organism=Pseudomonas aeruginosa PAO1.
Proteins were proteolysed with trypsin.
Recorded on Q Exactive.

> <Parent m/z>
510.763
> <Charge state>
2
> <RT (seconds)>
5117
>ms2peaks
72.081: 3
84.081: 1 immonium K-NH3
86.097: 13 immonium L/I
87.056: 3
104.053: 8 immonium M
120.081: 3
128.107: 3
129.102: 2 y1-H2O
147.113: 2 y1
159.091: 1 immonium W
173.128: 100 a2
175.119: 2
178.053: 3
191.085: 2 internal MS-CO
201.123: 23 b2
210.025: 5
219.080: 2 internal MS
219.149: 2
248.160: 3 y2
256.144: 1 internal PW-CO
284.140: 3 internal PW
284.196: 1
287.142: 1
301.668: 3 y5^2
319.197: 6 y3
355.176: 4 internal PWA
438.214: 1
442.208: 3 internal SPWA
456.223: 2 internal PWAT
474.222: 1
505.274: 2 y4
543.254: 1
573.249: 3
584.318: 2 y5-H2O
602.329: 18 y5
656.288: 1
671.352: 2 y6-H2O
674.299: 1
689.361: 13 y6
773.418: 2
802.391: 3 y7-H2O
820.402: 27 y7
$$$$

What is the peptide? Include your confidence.
SIMSPWATK
Confidence: 0.99

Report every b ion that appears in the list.
b2.

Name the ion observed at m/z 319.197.
Ion y3 is the peak at m/z 319.197: the last 3 residues (ATK), charge 1+.